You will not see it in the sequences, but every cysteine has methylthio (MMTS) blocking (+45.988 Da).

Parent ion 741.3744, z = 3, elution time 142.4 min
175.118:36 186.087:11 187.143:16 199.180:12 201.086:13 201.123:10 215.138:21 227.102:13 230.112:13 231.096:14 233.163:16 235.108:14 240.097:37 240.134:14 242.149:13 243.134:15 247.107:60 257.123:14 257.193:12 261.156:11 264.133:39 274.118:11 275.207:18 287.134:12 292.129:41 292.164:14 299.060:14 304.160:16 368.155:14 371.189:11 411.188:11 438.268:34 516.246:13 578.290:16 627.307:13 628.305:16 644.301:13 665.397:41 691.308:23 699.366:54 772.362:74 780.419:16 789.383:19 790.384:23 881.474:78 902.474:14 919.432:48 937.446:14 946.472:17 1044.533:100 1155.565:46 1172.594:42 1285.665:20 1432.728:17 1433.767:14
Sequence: QYLEQQFLQYTDNLYKK
Confidence: 99%
Modified residues: none | Protein: Nucleoporin NIC96 (NIC96, P34077) | Position in protein: 276-292 | Organism: Saccharomyces cerevisiae | Neutral mass: 2221.101 Da | Order not fixed by the main ion series: Q1-Y2, L3-Q6, N13-L14
Assignments: 275.207 [y2]; 438.268 [y3]; 665.397 [y5]; 780.419 [y6]; 881.474 [y7]; 1044.533 [y8]; 1172.594 [y9]; 1285.665 [y10]; 1432.728 [y11]; 292.129 [b2]; 790.384 [b6]; 937.446 [b7]; 1155.565 [y9-NH3]; 578.290 [y9-NH3^2]; 274.118 [b2-H2O]; 516.246 [b4-H2O]; 644.301 [b5-H2O]; 772.362 [b6-H2O]; 919.432 [b7-H2O]; 264.133 [a2]; 215.138 [int. LE-CO]; 242.149 [int. LQ]; 243.134 [int. LE]; 257.123 [int. QQ]; 292.164 [int. YK]; 371.189 [int. LEQ]

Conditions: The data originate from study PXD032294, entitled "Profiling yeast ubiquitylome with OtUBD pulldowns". Origin (species): Saccharomyces cerevisiae. enzyme=trypsin. Instrument = Q Exactive.